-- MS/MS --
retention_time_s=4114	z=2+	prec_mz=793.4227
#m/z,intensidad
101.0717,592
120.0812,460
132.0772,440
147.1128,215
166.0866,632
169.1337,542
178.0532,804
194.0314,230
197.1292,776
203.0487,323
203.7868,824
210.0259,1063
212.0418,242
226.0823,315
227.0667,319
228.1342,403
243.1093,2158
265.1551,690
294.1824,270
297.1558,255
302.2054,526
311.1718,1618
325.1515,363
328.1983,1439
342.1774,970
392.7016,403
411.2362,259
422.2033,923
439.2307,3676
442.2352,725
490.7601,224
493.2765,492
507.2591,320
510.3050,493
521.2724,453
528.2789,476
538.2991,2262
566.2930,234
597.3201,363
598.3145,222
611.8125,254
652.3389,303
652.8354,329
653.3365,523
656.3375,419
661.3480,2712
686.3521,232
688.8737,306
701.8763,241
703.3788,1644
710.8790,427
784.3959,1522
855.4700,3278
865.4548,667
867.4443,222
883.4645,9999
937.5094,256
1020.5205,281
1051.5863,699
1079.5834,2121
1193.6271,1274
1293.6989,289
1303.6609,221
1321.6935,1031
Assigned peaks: y1 +F 166.0866 | y2 +V 265.1551 | y4 +NQ 507.2591 | y6 +PV 703.3788 | b4 528.2789 | b5 +Q 656.3375 | b6 +Q 784.3959 | b6++ 392.7016 | b7 +V 883.4645 | b7++ 442.2352 | b8++ +P 490.7601 | b9 +V 1079.5834 | b10 +N 1193.6271 | b10++ 597.3201 | b11 +Q 1321.6935 | b11++ 661.3480 | b12++ +V 710.8790 | y6-NH3 686.3521 | b7-H2O 865.4548 | b11-H2O++ 652.3389 | b11-NH3++ 652.8354 | b12-H2O++ 701.8763 | a7 855.4700 | a9 1051.5863 | a11 1293.6989 | internal VP-CO 169.1337 | internal VP 197.1292 | internal QV 228.1342 | internal NQ 243.1093 | internal PVN 311.1718 | internal VNQ 342.1774 | internal PVNQ 439.2307 | internal PVNQV 538.2991 | immonium Q 101.0717 | immonium F 120.0812 | b11-NH3++ iso1 653.3365
Proposed peptides:
* ERLEQQVPVNQVF | firm
Molecular formula: C70H112N20O22; Share of listed intensity explained: 79%; Backbone bonds with an ion: 9 of 12; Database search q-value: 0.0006; Protein match: Large ribosomal subunit protein uL3 (RPL3, P39023); Species: Homo sapiens; Measured neutral mass: 1584.831 Da; Cleavage: one end was not made by the enzyme

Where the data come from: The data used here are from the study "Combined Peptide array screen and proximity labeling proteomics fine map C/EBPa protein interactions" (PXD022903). The sample material stems from Homo sapiens. Sample details: strain: NB4; material: cells; extract: neutravidin pulldown of biotinylated proteins; method: BioID, label-free DDA, Q Exactive HF-X. Proteolytic enzyme: trypsin. Peptides were fragmented with HCD.